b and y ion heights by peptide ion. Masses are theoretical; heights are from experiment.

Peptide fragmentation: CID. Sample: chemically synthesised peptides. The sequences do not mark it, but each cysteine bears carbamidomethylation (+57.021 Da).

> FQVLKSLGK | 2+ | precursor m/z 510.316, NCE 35
204.1343/3 [y2]
276.1343/45 [b2]
317.2183/2 [y3]
372.7525/3 [y7++]
375.2027/16 [b3]
404.2504/14 [y4]
436.7818/12 [y8++]
488.2867/7 [b4]
532.3453/13 [y5]
616.3817/3 [b5]
645.4294/47 [y6]
703.4138/2 [b6]
744.4978/100 [y7]
816.4978/3 [b7]
872.5564/3 [y8]
873.5193/6 [b8]

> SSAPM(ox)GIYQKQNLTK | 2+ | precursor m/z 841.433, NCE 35
248.1605/2 [y2]
361.2445/2 [y3]
475.2875/3 [y4]
490.1966/1 [b5]
511.7851/2 [y8++]
568.3271/2 [y9++]
596.8379/5 [y10++]
603.3461/9 [y5]
604.2924/2 [b11++]
660.3021/5 [b7]
661.3139/3 [b12++]
670.3556/2 [y11++]
717.8559/5 [b13++]
718.8820/100 [y12++]
731.4410/8 [y6]
754.4005/22 [y13++]
768.3798/3 [b14++]
797.9165/10 [y14++]
823.3655/58 [b8]
859.4996/7 [y7]
951.4241/2 [b9]
1022.5629/34 [y8]
1079.5190/2 [b10]
1135.6470/4 [y9]
1192.6685/11 [y10]
1207.5776/3 [b11]
1321.6205/3 [b12]
1434.7046/5 [b13]
1436.7566/3 [y12]

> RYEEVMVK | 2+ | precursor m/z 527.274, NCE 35
246.1812/15 [y2]
303.1700/1 [y5++]
320.1717/2 [b2]
339.1663/3 [b5++]
377.2217/10 [y3]
404.6866/3 [b6++]
449.2143/9 [b3]
454.2207/2 [b7++]
476.2901/29 [y4]
578.2569/34 [b4]
605.3327/7 [y5]
677.3253/47 [b5]
734.3753/2 [y6]
808.3658/100 [b6]
897.4387/6 [y7]
907.4342/83 [b7]

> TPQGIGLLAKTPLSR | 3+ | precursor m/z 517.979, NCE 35
199.1077/10 [b2]
236.6475/8 [y4++]
262.1510/2 [y2]
287.1714/8 [y5++]
327.1663/3 [b3]
351.2189/5 [y6++]
375.2350/5 [y3]
384.1878/3 [b4]
386.7374/6 [y7++]
443.2794/11 [y8++]
472.2878/50 [y4]
490.3004/5 [b10++]
497.2718/13 [b5]
499.8215/13 [y9++]
528.3322/26 [y10++]
540.8242/13 [b11++]
554.2933/3 [b6]
573.3355/35 [y5]
584.8743/13 [y11++]
613.3850/100 [y12++]
667.3774/6 [b7]
677.4142/77 [y13++]
701.4304/10 [y6]
725.9407/16 [y14++]
772.4676/6 [y7]
780.4614/6 [b8]
851.4985/6 [b9]
885.5516/3 [y8]
979.5935/6 [b10]

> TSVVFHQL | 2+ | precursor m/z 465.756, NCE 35
189.0870/24 [b2]
260.1605/4 [y2]
288.1554/24 [b3]
371.7159/18 [y6++]
387.2238/35 [b4]
397.2194/16 [y3]
400.2085/12 [b7++]
415.2320/2 [y7++]
534.2922/4 [b5]
544.2878/84 [y4]
643.3562/100 [y5]
671.3511/6 [b6]
742.4246/73 [y6]
799.4097/4 [b7]
829.4567/2 [y7]

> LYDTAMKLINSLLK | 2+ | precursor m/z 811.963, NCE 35
260.1969/11 [y2]
277.1547/5 [b2]
373.2809/6 [y3]
392.1816/15 [b3]
460.3130/15 [y4]
464.8131/4 [y8++]
493.2293/9 [b4]
525.2886/3 [b9++]
530.3334/5 [y9++]
564.2664/22 [b5]
565.8519/13 [y10++]
574.3559/44 [y5]
582.3101/5 [b10++]
616.3758/100 [y11++]
625.8261/13 [b11++]
673.8892/96 [y12++]
682.3682/8 [b12++]
687.4399/62 [y6]
695.3069/27 [b6]
755.4209/51 [y13++]
800.5240/99 [y7]
823.4019/9 [b7]
928.6190/78 [y8]
936.4859/39 [b8]
1049.5699/35 [b9]
1059.6594/85 [y9]
1130.6965/38 [y10]
1163.6129/13 [b10]
1231.7443/18 [y11]
1250.6449/11 [b11]
1346.7712/33 [y12]
1363.7290/28 [b12]
1476.8131/23 [b13]

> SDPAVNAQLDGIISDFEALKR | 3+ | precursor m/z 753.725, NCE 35
470.2245/17 [b5]
738.9065/6 [y13++]
802.9358/17 [y14++]
838.4543/22 [y15++]
895.4758/100 [y16++]
896.4472/22 [b9]
945.0100/33 [y17++]
980.5286/11 [y18++]
1029.0549/39 [y19++]